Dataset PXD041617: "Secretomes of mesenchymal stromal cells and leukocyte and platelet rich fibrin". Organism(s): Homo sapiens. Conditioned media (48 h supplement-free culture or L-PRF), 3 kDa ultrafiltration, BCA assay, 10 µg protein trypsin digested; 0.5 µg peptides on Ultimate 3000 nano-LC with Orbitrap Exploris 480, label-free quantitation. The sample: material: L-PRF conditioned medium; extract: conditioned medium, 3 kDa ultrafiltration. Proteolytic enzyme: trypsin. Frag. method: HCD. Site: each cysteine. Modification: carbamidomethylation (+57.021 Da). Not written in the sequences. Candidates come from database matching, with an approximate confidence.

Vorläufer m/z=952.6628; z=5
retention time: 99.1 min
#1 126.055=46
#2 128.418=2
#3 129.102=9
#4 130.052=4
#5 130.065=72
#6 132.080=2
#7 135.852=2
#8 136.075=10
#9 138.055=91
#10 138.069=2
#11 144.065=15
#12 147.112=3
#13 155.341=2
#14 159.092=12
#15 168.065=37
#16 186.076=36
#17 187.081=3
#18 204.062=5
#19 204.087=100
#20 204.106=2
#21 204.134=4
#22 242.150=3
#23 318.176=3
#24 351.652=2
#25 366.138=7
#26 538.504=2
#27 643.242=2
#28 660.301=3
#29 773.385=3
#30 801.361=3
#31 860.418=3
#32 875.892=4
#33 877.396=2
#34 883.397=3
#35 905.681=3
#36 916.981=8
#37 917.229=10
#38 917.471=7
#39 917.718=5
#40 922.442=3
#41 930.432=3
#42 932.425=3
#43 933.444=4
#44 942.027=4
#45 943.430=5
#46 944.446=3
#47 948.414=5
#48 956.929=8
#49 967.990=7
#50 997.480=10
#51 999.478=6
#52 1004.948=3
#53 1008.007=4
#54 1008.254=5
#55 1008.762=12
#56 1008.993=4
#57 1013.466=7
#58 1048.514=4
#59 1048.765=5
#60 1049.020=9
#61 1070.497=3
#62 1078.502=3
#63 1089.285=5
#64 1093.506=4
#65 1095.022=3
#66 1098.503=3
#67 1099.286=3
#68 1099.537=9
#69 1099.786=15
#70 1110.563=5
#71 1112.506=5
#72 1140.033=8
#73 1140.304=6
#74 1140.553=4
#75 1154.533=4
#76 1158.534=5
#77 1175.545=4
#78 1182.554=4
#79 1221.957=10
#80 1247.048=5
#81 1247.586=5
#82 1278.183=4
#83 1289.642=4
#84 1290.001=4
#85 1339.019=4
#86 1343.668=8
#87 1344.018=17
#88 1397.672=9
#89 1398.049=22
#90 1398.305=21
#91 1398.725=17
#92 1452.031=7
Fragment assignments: 147.112 (y1 +K) | 204.134 (y2 +G) | 318.176 (y3 +N) | 860.418 (y7) | 997.480 (y8 +H) | 1110.563 (y9 +L) | 129.102 (y1-H2O) | 138.055 (ox HexNAc fragment) | 144.065 (ox HexNAc fragment) | 168.065 (ox HexNAc-2H2O) | 186.076 (ox HexNAc-H2O) | 204.087 (ox HexNAc) | 366.138 (ox HexHexNAc) | 1008.007 (Y3 4+) | 1048.514 (Y4 4+) | 1221.957 (Y1 3+) | 1289.642 (Y2 3+) | 1343.668 (Y3 3+) | 136.075 (immonium Y) | 159.092 (immonium W) | 187.081 (ox HexNAc-H2O isotope) | 1008.254 (Y3 4+ isotope) | 1048.765 (Y4 4+ isotope) | 1049.020 (Y4 4+ 2nd isotope)
Assignment: TKPREEQYN(+1298.48)STYRVVSVLTVLHQDWLNGK 90%
Mods: an N-glycan of composition HexNAc4Hex3 on N9
Elemental formula: C204H324N48O82
Error: +2.5 ppm
Share of listed intensity explained: 45%
Bonds covered: 6 of 28
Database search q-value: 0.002
Order not fixed by the main ion series: T1-V20, Q23-L26